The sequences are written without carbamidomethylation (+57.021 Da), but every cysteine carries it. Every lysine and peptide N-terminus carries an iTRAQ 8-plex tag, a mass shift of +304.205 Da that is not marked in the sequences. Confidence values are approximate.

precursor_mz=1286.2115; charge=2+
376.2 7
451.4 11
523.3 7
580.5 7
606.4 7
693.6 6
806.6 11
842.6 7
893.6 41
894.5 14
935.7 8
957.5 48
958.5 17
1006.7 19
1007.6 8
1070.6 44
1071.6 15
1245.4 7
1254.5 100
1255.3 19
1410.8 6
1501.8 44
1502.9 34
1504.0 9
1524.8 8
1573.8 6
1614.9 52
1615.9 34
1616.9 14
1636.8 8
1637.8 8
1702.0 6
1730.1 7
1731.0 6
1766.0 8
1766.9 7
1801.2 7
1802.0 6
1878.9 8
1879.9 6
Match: AFM[+15.9949]TADLPNELIELLEK (confidence 99%)
Elemental formula: C102[13C]14H191N25[15N]2O35S; Bond coverage: 12 of 16; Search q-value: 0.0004
Annotated peaks: 376.2 (b1); 451.4 (y1); 523.3 (b2); 580.5 (y2); 693.6 (y3); 806.6 (y4); 842.6 (b5); 935.7 (y5); 957.5 (b6); 958.5 (b6 iso1); 1070.6 (b7); 1071.6 (b7 iso1); 1410.8 (b10); 1501.8 (y10); 1502.9 (y10 iso1); 1614.9 (y11); 1615.9 (y11 iso1); 1636.8 (b12); 1637.8 (b12 iso1); 1730.1 (y12); 1731.0 (y12 iso1); 1766.0 (b13); 1766.9 (b13 iso1); 1801.2 (y13); 1802.0 (y13 iso1); 1878.9 (b14); 1879.9 (b14 iso1)

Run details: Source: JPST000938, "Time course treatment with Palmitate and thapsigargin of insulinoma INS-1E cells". Sample: Rattus rattus. Sample conditions: material: INS-1E insulinoma cells; strain: INS-1E. Proteins were cut into peptides with trypsin. Instrument = LTQ Orbitrap Velos; fragmentation = CID. The fragment scans are low resolution (about ±0.5 m/z).